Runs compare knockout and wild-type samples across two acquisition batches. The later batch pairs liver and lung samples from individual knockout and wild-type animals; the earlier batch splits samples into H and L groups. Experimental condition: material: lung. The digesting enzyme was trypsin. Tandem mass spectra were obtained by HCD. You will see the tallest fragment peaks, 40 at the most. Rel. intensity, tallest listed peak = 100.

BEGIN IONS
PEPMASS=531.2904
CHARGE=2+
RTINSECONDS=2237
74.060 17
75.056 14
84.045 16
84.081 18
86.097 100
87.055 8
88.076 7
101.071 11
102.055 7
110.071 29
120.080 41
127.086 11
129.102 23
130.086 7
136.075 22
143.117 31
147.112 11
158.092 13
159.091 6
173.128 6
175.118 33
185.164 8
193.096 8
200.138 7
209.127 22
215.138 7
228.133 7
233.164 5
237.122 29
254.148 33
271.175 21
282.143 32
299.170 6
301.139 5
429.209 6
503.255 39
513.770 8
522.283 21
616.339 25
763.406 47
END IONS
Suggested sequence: [+57.0215]-QIFLGGVDR
P(correct): 60%
Not ruled out: something unlisted (40%)
Labelled peaks:
84.05	Q-17 immonium
86.10	L/I immonium
101.07	Q immonium
120.08	F immonium
158.09	a1
175.12	y1
228.13	int LGG
271.18	a2
282.14	b2-17
299.17	b2
429.21	b3-17
503.26	y5
522.28	precursor-18^2+
616.34	b5
763.41	y7